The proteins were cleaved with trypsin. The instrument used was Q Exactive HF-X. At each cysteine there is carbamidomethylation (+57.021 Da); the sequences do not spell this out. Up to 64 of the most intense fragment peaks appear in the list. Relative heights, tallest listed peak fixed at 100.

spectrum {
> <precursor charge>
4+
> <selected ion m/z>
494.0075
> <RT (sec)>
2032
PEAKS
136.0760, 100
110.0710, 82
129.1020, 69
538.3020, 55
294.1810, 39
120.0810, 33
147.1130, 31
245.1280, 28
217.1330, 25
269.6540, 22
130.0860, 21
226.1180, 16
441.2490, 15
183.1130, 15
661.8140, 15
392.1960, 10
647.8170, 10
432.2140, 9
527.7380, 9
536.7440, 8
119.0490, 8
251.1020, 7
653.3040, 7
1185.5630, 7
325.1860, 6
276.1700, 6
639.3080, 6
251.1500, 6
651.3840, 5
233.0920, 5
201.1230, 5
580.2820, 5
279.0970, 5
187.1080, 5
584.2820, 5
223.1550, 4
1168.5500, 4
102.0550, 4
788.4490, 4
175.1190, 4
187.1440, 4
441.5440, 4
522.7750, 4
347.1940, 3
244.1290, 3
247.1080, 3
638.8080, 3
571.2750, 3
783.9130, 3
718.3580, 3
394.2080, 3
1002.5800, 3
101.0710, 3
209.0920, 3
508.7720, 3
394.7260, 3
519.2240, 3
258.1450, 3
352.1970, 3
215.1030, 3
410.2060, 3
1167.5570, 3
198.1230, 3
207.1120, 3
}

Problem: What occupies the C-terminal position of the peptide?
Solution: Lysine [K].

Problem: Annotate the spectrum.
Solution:
y1	147.1130
y2	294.1810
y3	441.2490
y4	538.3020
y4^2+	269.6540
y5	651.3840
y6	788.4490
y6^2+	394.7260
y8	1002.5800
y13^2+	783.9130
b2	279.0970
b9^2+	536.7440
b10	1185.5630
b11^2+	661.8140
b11^3+	441.5440
b12^2+	718.3580
y1-H2O	129.1020
y1-NH3	130.0860
y2-H2O	276.1700
b9-H2O^2+	527.7380
b10-H2O	1167.5570
b10-H2O^2+	584.2820
b11-NH3^2+	653.3040
a2	251.1020
int(PF-CO)	217.1330
int(IH-CO)	223.1550
int(DK)	244.1290
int(PF)	245.1280
int(IH)	251.1500
int(HTI)	352.1970
int(PFF)	392.1960
imm. Q	101.0710
imm. H	110.0710
imm. F	120.0810
imm. Y	136.0760

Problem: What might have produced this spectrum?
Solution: YDKNQNAHTIHLPFFK
ID confidence: secure, 99%
Close rivals: none close

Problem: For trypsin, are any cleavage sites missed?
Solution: Yes, 1; the enzyme did not cut after K3.

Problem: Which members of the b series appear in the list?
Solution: b2, b9, b10, b11 and b12.

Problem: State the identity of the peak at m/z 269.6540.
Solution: m/z: 269.6540 | Ion: y4^2+ | Description: the last 4 residues (PFFK), charge 2+